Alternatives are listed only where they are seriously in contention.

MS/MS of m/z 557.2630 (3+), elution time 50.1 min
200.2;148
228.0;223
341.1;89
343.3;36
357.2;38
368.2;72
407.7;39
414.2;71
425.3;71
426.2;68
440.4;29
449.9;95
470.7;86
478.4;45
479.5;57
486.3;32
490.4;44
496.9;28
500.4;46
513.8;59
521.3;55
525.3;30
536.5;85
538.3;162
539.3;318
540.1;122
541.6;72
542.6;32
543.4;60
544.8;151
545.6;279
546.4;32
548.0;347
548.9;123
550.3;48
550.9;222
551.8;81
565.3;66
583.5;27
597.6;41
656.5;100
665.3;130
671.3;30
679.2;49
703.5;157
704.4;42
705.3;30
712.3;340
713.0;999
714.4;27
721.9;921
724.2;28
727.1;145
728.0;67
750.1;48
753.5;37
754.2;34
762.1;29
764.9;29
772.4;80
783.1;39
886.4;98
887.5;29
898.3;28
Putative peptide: NIIN(deam)SQTWM(ox)SETTK, medium; or NIINSQ(deam)TWM(ox)SETTK, very low
Organism: Butyrivibrio fibrisolvens; Precursor neutral mass: 1668.767 Da
Marked peaks, taking the likeliest candidate: 200.2 [a(2)], 228.0 [b(2)], 341.1 [b(3)], 449.9 [y(7)++], 470.7 [b(8)-H2O++], 565.3 [y(5)], 656.5 [y(11)-H2O++], 665.3 [y(11)++], 671.3 [b(6)], 712.3 [y(6)], 713.0 [y(12)-H2O++], 721.9 [y(12)++], 772.4 [b(7)], 898.3 [y(7)]

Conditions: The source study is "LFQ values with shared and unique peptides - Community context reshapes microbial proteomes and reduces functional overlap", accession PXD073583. Sample details: medium: YCFA medium. The protease used was trypsin. Fragmentation mode: CID. Fragments were measured at unit resolution, so match them within 0.5 m/z.